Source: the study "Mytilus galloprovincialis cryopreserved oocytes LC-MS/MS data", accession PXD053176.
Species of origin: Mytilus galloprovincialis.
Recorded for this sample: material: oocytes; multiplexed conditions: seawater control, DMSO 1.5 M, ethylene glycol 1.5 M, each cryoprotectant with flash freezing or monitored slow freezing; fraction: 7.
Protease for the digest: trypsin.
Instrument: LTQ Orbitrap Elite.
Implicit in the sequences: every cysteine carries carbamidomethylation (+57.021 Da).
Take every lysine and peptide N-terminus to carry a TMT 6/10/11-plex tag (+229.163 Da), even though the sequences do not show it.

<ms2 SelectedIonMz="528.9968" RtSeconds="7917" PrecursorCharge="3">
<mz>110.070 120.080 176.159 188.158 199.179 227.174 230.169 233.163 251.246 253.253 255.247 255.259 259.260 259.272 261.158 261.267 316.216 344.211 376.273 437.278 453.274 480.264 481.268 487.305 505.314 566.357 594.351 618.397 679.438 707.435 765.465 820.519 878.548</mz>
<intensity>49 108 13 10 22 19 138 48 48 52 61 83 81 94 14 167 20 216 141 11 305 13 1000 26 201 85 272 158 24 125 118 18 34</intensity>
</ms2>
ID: NHILLFLEK
Match confidence: 99%
Elemental formula: C70[13C]8H127N15[15N]2O17 | Precursor mass error: -7.5 ppm | Explained intensity: 83% | Cleavages seen: 8 of 8 | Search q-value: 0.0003 | Observed mass: 1583.969 Da
Fragment ions:
  110.070 immonium H
  120.080 immonium F
  199.179 IL-CO internal
  227.174 IL internal
  230.169 tag ion
  233.163 LF-CO internal
  261.158 LF internal
  316.216 a(1)
  344.211 b(1)
  376.273 y(1)
  453.274 a(2)
  481.268 b(2)
  487.305 y(2)-H2O
  505.314 y(2)
  566.357 a(3)
  594.351 b(3)
  618.397 y(3)
  679.438 a(4)
  707.435 b(4)
  765.465 y(4)
  820.519 b(5)
  878.548 y(5)